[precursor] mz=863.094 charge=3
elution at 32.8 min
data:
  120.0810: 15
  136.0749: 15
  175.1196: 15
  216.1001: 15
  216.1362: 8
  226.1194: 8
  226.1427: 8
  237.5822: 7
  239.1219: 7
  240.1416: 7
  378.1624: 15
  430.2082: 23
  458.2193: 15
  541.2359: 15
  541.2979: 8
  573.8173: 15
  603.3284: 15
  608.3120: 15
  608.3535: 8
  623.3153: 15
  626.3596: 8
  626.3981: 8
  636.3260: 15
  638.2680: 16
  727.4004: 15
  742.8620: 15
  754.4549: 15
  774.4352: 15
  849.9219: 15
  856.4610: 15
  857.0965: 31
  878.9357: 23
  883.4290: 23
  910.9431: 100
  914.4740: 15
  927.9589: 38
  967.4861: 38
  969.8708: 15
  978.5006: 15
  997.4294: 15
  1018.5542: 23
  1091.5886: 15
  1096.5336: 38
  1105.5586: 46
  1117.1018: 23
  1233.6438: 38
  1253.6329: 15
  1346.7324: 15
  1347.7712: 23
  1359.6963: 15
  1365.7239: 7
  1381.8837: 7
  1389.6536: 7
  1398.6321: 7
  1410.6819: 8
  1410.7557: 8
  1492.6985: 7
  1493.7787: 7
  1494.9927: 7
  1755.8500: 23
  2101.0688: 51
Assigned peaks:
y1	175.1196
y9	1091.5886
y11	1359.6963
y16 2+	910.9431
y17 2+	967.4861
y19 2+	1105.5586
b4	541.2359
precursor-H2O 3+	857.0965
imm(F)	120.0810
imm(Y)	136.0749
Best match: YDVYLLGPSGYMHFVNDELAKR
Confidence: high
Alternative assignments: none
Elemental formula: C119H175N29O34S | Theoretical neutral mass: 2586.2577 Da | Bond coverage: 7 of 21 | Observed mass: 2586.260 Da
Another precursor seems to contribute: LRELLETYQSIFVVGVDNVSSQQMHEIRR (4+), giving b8 1018.5542, b10 1233.6438, b11 1346.7324, y15 1755.8500, y18 2101.0688

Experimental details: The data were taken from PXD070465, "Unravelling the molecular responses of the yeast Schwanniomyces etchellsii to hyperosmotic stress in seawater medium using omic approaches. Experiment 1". Recorded for this sample: organism: Schwanniomyces etchellsii; strain: CECT 11406; material: yeast cells. Enzymatic digestion was performed using trypsin. What were the spectra measured on? TripleTOF 6600+.